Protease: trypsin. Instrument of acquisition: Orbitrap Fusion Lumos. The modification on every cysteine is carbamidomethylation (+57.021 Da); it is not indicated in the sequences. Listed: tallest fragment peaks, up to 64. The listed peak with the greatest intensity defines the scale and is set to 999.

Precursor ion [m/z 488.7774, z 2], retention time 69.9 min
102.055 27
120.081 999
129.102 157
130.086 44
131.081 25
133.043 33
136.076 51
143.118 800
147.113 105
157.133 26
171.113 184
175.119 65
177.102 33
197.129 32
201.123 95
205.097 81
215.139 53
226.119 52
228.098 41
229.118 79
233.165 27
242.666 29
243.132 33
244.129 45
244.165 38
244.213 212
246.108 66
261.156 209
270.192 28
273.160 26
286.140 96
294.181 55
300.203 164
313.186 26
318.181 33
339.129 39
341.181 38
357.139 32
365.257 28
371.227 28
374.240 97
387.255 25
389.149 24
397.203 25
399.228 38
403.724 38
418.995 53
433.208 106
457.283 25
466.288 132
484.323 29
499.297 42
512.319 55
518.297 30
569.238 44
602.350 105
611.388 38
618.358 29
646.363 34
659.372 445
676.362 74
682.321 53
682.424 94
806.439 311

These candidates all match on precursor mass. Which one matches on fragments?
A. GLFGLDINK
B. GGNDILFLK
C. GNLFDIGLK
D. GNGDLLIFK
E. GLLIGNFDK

It's A: GLFGLDINK. Matched b and y ions: 9 for A, 1 for B, 1 for C, 2 for D and 4 for E.

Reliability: 99%
Fragment ions:
120.081,imm. F
129.102,y1-H2O
130.086,y1-NH3
143.118,a2
147.113,y1
171.113,b2
177.102,internal-FG-CO
201.123,internal-LD-CO
205.097,internal-FG
229.118,internal-LD
244.129,y2-NH3
261.156,y2
286.140,internal-GLD
318.181,b3
374.240,y3
403.724,y7(2+)
433.208,internal-FGLD
602.350,y5
659.372,y6
806.439,y7